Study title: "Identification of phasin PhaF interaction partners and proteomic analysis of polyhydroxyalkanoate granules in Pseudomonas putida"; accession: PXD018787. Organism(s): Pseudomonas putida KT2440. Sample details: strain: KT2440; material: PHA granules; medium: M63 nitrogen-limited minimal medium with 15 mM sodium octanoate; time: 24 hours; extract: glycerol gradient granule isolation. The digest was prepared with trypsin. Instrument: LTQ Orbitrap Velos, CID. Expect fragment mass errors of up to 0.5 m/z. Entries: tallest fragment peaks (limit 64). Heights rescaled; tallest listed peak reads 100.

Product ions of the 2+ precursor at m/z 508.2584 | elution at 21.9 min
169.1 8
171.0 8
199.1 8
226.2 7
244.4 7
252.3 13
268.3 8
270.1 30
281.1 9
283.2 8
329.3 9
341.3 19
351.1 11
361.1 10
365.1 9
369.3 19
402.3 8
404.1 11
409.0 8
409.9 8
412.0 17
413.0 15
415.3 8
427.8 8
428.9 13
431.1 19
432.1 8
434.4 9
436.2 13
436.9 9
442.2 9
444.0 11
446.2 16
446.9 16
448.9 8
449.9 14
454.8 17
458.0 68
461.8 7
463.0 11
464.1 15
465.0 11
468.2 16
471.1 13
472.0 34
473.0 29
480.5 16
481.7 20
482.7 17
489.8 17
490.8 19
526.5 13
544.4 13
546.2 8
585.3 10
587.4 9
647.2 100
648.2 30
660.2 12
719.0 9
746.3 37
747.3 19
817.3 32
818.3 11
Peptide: TPAVTDQQR
Est. probability: 99%
Modifications: none; Chemical formula: C41H70N14O16; Explained intensity: 41%; Backbone bonds with an ion: 6 of 8
What each peak is: 171.0 [a2]; 199.1 [b2]; 270.1 [b3]; 351.1 [b4-H2O]; 369.3 [b4]; 431.1 [y3]; 448.9 [y8-H2O++]; 458.0 [y8++]; 546.2 [y4]; 585.3 [b6]; 647.2 [y5]; 648.2 [y5 isotope]; 746.3 [y6]; 747.3 [y6 isotope]; 817.3 [y7]; 818.3 [y7 isotope]